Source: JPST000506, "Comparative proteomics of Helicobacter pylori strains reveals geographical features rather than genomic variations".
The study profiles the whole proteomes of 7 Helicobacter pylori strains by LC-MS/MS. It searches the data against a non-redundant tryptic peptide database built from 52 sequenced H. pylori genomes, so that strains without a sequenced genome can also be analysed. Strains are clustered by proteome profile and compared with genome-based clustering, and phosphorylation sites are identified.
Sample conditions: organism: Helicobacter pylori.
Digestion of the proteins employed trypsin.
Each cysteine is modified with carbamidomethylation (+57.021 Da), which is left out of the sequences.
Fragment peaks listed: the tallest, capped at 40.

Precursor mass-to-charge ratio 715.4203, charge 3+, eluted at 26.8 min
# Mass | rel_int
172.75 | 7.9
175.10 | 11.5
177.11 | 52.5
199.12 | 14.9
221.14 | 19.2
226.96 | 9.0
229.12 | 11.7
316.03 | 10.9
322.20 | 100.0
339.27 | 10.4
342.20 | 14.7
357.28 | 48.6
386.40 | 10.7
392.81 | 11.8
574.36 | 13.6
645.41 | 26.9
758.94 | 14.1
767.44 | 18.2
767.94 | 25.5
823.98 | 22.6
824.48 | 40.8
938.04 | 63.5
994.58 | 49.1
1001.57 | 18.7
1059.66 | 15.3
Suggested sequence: GVLDLLSFGLKNELASLAKR
ID confidence: highly likely
PTMs: none; Molecular formula: C97H166N26O28; Calculated mass: 2143.2365 Da; Matched intensity: 48%; Bonds covered: 7 of 19; Stretches of unproven order: G1-V2, D4-L5, S7-K11, N12-L14, S16-R20
Assignments: int(LDL) = 342.20 | y5 = 574.36 | y6 = 645.41 | y14-NH3++ = 758.94 | y14++ = 767.44 | y14++ isotope = 767.94 | y15++ = 823.98 | y15++ isotope = 824.48 | y17++ = 938.04 | y18++ = 994.58 | y9 = 1001.57